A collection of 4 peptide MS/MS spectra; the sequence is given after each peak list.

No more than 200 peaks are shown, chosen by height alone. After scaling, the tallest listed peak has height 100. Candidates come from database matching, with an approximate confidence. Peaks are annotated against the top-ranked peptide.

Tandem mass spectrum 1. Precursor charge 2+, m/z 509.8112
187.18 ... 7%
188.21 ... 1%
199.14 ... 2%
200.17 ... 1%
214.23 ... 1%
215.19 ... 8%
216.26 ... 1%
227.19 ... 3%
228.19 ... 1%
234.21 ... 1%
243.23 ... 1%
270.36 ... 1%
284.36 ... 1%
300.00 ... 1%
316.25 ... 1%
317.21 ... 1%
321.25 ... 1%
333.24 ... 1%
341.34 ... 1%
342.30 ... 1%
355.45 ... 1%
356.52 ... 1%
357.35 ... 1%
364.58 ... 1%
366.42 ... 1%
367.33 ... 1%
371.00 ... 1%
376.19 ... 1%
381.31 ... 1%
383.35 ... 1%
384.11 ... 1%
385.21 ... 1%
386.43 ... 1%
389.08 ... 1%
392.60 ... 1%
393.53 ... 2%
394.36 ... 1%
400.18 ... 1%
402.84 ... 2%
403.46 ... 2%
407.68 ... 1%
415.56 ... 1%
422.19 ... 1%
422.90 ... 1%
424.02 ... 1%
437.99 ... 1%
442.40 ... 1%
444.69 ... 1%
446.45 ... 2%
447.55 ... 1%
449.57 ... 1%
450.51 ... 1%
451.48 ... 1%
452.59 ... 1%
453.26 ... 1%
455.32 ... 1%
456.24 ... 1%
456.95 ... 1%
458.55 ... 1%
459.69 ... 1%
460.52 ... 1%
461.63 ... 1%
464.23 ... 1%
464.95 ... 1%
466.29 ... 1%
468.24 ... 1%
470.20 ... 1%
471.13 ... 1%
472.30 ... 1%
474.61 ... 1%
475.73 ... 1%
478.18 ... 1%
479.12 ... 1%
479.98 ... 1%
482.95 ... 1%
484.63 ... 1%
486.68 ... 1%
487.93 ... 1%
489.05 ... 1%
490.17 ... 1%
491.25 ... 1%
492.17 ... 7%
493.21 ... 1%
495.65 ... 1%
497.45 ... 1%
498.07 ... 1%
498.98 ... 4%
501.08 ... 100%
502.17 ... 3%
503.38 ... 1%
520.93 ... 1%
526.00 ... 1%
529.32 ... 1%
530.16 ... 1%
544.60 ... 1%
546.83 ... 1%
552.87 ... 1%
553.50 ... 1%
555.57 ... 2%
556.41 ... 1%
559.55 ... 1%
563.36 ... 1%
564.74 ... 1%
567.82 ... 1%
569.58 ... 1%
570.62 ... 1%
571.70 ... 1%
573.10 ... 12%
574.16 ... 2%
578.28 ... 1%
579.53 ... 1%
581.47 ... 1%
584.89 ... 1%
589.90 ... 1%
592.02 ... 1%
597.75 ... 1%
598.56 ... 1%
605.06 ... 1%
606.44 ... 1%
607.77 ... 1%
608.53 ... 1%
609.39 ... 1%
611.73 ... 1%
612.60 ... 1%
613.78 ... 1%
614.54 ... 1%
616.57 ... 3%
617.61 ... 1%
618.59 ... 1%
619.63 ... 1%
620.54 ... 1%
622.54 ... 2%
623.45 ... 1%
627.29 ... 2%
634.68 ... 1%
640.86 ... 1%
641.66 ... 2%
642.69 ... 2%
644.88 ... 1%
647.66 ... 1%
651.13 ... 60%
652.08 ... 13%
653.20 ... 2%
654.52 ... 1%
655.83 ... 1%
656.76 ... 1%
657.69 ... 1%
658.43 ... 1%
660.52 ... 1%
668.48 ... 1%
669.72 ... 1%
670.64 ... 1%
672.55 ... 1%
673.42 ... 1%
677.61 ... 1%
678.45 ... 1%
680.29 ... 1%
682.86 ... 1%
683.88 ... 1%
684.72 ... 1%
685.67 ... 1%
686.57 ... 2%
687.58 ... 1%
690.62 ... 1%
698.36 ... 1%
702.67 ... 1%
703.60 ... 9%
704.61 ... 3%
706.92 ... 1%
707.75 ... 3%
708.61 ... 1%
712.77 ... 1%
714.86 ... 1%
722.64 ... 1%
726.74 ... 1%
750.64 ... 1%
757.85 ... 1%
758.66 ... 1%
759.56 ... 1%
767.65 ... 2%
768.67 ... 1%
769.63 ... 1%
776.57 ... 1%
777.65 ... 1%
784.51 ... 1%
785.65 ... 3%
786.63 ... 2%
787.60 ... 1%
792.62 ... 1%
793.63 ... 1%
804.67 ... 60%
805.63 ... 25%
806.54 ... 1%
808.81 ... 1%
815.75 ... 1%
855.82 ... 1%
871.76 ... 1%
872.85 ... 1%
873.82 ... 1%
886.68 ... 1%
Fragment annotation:
m/z 616.57: y6
m/z 703.60: y7
m/z 804.67: y8
m/z 215.19: b2
m/z 785.65: b8
m/z 555.57: b6-H2O
m/z 187.18: a2
m/z 501.08: precursor-H2O 2+
m/z 556.41: b6-H2O iso1
m/z 617.61: y6 iso1
m/z 704.61: y7 iso1
m/z 805.63: y8 iso1
Proposed sequence: TLTSGILVSK
P(correct): 99%
PTMs: none | Matched intensity: 51% | Cleavages seen: 4 of 9 | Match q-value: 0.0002 | Neutral mass: 1017.608 Da | Order not shown by the fragments: T1-L2, G5-V8, S9-K10

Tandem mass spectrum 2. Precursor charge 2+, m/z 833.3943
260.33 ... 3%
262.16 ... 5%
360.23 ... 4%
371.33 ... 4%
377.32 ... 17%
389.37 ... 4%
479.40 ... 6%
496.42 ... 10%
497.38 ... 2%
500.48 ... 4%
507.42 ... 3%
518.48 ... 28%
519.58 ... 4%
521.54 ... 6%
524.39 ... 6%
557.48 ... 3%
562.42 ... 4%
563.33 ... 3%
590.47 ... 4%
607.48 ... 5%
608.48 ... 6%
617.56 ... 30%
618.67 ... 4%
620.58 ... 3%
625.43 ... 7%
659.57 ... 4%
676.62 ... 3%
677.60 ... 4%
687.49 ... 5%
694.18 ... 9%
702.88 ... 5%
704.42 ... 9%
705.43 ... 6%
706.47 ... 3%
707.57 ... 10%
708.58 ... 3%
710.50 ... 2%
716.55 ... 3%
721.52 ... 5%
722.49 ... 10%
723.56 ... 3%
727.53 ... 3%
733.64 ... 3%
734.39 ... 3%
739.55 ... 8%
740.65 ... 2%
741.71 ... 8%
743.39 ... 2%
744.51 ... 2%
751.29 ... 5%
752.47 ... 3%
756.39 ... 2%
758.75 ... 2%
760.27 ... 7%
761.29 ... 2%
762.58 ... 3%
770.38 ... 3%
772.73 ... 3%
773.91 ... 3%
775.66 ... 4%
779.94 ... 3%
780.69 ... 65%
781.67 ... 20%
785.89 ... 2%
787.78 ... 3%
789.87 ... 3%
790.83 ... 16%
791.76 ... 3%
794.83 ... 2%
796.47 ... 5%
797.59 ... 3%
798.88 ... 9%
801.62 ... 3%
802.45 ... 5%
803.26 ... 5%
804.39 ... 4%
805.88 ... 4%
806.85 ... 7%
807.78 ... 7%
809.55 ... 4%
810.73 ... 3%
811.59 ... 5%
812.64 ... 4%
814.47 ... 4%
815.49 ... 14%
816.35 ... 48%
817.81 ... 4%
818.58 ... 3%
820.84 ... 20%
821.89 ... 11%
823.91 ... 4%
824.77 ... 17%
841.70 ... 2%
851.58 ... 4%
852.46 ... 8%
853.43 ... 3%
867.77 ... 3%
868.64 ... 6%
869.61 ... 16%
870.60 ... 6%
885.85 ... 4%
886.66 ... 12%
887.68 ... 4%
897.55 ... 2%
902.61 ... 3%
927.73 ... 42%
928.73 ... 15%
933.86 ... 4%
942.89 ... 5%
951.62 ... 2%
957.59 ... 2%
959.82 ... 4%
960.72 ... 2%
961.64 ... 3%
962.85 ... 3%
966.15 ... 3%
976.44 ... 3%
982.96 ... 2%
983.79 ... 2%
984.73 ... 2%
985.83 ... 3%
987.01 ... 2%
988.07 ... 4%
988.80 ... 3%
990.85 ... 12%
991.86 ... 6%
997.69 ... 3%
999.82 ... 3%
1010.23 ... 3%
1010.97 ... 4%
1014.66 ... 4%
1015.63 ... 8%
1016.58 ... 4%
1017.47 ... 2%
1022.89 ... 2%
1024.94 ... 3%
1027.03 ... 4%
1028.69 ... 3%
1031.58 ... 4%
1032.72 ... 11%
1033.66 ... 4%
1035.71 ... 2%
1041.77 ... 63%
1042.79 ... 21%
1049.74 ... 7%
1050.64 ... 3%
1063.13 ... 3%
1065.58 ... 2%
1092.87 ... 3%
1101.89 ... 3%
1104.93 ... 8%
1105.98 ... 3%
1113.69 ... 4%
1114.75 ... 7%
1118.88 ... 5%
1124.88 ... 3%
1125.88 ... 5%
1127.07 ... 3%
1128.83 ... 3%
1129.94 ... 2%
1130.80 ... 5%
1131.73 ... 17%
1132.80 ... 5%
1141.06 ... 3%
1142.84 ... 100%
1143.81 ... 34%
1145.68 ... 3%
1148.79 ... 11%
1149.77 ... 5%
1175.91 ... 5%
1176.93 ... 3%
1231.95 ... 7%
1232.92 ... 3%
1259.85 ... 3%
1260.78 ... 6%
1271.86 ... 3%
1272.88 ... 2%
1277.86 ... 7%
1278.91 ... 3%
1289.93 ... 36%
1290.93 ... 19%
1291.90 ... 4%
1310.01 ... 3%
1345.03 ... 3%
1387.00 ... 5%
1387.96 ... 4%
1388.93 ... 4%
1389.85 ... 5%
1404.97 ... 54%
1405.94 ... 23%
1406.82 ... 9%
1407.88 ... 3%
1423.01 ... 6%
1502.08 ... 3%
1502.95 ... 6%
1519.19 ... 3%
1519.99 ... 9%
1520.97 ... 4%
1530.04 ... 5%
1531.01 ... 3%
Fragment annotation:
m/z 518.48: y4
m/z 617.56: y5
m/z 780.69: y6
m/z 927.73: y7
m/z 1041.77: y8
m/z 1142.84: y9
m/z 1289.93: y10
m/z 1404.97: y11
m/z 377.32: b3
m/z 524.39: b4
m/z 625.43: b5
m/z 739.55: b6
m/z 886.66: b7
m/z 1049.74: b8
m/z 1148.79: b9
m/z 1277.86: b10
m/z 1519.99: b12
m/z 500.48: y4-H2O
m/z 1271.86: y10-H2O
m/z 694.18: y11-H2O 2+
m/z 507.42: b4-NH3
m/z 607.48: b5-H2O
m/z 608.48: b5-NH3
m/z 721.52: b6-H2O
m/z 722.49: b6-NH3
m/z 868.64: b7-H2O
m/z 869.61: b7-NH3
m/z 1032.72: b8-NH3
m/z 1131.73: b9-NH3
m/z 1260.78: b10-NH3
m/z 1389.85: b11-NH3
m/z 496.42: a4
m/z 824.77: precursor-H2O 2+
m/z 519.58: y4 iso1
m/z 618.67: y5 iso1
m/z 723.56: b6-NH3 iso1
m/z 740.65: b6 iso1
m/z 781.67: y6 iso1
m/z 870.60: b7-NH3 iso1
m/z 887.68: b7 iso1
m/z 928.73: y7 iso1
m/z 1033.66: b8-NH3 iso1
m/z 1042.79: y8 iso1
m/z 1050.64: b8 iso1
m/z 1132.80: b9-NH3 iso1
m/z 1143.81: y9 iso1
m/z 1149.77: b9 iso1
m/z 1278.91: b10 iso1
m/z 1290.93: y10 iso1
m/z 1405.94: y11 iso1
m/z 1520.97: b12 iso1
Proposed sequence: FNDFTNFYVEELK
P(correct): 99%
PTMs: none | Matched intensity: 55% | Cleavages seen: 10 of 12 | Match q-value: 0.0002 | Neutral mass: 1664.774 Da | Order not shown by the fragments: F1-N2, E11-L12

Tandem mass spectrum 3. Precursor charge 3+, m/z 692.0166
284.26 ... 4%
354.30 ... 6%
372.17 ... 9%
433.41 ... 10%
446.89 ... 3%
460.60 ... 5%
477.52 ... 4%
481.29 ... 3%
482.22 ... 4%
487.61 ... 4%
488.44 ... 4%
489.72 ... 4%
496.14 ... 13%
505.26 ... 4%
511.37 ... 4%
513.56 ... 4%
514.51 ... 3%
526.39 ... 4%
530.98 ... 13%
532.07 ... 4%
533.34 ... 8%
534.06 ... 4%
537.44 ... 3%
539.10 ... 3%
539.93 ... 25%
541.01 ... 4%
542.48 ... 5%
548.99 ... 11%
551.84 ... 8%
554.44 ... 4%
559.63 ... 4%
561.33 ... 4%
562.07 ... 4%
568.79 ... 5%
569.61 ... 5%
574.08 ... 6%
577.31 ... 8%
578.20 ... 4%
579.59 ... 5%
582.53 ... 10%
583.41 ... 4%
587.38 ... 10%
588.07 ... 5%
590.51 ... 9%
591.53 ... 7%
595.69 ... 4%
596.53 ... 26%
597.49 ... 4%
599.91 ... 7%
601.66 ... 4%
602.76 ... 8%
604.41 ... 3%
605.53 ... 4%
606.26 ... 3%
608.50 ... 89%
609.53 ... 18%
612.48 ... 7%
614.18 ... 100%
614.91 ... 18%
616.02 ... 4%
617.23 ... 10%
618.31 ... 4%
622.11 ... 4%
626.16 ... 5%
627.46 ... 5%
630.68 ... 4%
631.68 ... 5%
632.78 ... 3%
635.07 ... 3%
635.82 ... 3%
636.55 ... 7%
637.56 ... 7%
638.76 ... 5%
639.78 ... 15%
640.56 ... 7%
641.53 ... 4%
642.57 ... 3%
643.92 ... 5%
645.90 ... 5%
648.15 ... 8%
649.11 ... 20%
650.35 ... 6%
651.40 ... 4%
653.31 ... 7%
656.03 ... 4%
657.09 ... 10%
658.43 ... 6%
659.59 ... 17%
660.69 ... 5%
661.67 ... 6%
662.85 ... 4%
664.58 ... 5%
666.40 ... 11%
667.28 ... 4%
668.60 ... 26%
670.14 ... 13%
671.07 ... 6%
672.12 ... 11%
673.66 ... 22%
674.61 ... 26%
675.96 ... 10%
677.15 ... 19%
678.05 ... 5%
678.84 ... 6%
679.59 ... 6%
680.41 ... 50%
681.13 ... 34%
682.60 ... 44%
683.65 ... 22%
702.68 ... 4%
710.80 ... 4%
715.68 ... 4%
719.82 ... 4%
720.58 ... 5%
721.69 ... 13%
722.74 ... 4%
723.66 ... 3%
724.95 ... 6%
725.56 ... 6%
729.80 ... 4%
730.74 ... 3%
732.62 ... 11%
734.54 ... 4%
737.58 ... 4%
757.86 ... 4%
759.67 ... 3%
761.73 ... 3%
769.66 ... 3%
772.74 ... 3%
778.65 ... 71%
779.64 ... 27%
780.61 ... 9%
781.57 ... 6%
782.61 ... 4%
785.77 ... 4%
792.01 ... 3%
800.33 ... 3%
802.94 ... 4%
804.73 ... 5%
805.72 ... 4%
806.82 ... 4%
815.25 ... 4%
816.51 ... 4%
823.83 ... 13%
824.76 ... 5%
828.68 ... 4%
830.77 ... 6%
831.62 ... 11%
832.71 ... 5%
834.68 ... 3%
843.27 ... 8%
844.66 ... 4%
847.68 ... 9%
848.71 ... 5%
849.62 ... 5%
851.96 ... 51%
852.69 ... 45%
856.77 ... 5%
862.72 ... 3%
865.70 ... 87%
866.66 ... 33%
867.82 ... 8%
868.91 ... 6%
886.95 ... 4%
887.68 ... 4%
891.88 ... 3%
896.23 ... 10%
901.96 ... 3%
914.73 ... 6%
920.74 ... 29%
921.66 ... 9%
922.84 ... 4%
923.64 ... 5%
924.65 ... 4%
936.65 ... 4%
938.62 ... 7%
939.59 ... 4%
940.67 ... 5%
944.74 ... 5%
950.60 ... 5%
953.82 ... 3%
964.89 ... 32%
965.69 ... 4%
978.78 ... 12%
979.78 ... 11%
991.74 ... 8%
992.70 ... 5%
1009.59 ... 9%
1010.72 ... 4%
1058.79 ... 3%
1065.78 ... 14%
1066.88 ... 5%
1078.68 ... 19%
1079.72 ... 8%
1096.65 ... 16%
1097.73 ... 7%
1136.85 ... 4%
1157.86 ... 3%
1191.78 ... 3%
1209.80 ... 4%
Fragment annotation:
m/z 608.50: y5
m/z 721.69: y6
m/z 778.65: y7
m/z 865.70: y8
m/z 433.41: y8 2+
m/z 978.78: y9
m/z 1065.78: y10
m/z 1136.85: y11
m/z 823.83: y16 2+
m/z 851.96: y17 2+
m/z 920.74: y18 2+
m/z 614.18: y18 3+
m/z 372.17: b3
m/z 617.23: b6
m/z 938.62: b9
m/z 1009.59: b10
m/z 1096.65: b11
m/z 548.99: b11 2+
m/z 1209.80: b12
m/z 649.11: b13 2+
m/z 896.23: b18 2+
m/z 964.89: b19 2+
m/z 590.51: y5-H2O
m/z 847.68: y8-H2O
m/z 539.93: b11-H2O 2+
m/z 596.53: b12-H2O 2+
m/z 668.60: b14-H2O 2+ or y19 3+
m/z 609.53: y5 iso1
m/z 618.31: b6 iso1
m/z 722.74: y6 iso1
m/z 779.64: y7 iso1
m/z 848.71: y8-H2O iso1
m/z 866.66: y8 iso1
m/z 939.59: b9 iso1
m/z 1010.72: b10 iso1
m/z 1066.88: y10 iso1
m/z 1097.73: b11 iso1
Proposed sequence: AYHGSTYASASLSGLPNLHK
P(correct): 99%
PTMs: none | Matched intensity: 43% | Cleavages seen: 13 of 19 | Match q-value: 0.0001 | Neutral mass: 2073.028 Da | Order not shown by the fragments: A1-Y2, S5-T6, Y7-S9, P16-L18

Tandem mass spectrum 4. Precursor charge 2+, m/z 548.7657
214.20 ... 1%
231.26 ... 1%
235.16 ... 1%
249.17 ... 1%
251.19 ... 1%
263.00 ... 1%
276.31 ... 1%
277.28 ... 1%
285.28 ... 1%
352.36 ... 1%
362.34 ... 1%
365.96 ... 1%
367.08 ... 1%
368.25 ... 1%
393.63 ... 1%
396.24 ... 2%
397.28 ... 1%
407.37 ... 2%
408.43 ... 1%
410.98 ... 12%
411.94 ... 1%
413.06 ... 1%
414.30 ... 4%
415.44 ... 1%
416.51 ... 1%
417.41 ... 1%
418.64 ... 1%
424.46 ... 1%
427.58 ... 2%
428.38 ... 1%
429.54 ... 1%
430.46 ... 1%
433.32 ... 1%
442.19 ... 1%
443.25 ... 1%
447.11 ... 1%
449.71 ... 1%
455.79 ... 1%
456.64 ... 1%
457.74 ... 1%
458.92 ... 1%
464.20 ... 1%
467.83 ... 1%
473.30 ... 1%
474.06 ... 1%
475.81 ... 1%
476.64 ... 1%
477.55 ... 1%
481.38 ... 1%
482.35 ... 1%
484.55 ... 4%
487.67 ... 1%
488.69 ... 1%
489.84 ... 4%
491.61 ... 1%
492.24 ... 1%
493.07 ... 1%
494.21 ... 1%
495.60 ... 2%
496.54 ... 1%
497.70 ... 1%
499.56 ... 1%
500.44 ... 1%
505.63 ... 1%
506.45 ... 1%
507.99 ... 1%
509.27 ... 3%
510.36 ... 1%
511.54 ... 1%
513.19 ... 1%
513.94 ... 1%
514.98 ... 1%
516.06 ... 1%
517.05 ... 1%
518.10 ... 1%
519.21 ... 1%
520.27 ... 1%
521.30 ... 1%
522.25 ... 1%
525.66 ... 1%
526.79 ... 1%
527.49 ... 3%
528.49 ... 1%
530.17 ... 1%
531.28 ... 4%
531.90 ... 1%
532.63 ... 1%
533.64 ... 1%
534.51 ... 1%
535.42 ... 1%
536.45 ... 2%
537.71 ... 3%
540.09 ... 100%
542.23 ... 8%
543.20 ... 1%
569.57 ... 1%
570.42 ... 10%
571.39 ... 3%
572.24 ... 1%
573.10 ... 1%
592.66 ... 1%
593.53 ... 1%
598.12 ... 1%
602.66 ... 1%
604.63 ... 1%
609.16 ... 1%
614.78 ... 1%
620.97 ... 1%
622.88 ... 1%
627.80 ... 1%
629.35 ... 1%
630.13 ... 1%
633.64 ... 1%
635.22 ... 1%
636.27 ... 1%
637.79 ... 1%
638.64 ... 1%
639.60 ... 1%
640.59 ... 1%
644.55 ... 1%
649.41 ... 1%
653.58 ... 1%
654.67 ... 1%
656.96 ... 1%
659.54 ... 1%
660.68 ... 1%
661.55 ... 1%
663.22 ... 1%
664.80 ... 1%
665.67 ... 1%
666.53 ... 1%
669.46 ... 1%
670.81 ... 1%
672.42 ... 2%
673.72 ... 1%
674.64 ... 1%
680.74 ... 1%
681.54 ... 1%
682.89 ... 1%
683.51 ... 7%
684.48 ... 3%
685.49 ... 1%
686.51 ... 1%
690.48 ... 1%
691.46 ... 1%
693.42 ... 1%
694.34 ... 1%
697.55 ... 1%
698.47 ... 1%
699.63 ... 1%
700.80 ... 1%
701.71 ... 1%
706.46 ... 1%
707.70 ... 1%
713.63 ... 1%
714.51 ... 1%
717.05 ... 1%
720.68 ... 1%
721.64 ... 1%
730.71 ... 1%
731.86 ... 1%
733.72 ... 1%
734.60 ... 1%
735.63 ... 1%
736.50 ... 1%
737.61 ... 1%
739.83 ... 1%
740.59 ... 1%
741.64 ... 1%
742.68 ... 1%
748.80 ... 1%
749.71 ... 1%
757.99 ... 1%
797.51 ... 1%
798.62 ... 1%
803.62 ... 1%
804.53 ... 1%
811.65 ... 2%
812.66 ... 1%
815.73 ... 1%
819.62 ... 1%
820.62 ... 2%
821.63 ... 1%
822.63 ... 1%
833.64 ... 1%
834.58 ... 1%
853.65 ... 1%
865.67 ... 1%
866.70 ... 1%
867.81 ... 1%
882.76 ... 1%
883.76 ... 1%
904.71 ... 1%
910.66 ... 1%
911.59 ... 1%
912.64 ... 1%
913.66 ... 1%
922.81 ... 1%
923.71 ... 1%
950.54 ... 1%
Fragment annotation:
m/z 570.42: y4
m/z 683.51: y5
m/z 820.62: y6
m/z 410.98: y6 2+
m/z 484.55: y7 2+
m/z 414.30: b3
m/z 527.49: b4
m/z 396.24: b3-H2O
m/z 509.27: b4-H2O
m/z 540.09: precursor-H2O 2+
m/z 397.28: b3-H2O iso1
m/z 415.44: b3 iso1
m/z 510.36: b4-H2O iso1
m/z 528.49: b4 iso1
m/z 571.39: y4 iso1
m/z 684.48: y5 iso1
m/z 821.63: y6 iso1
Proposed sequence: EFHIYMTR
P(correct): 99%
PTMs: none | Matched intensity: 59% | Cleavages seen: 4 of 7 | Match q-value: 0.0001 | Neutral mass: 1095.517 Da | Order not shown by the fragments: Y5-R8

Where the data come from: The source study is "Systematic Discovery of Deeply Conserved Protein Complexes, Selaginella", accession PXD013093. The sample derives from Selaginella moellendorffii. Cleaved with trypsin. Data acquired on Orbitrap Fusion Lumos. Fragments were measured at unit resolution, so match them within 0.5 m/z.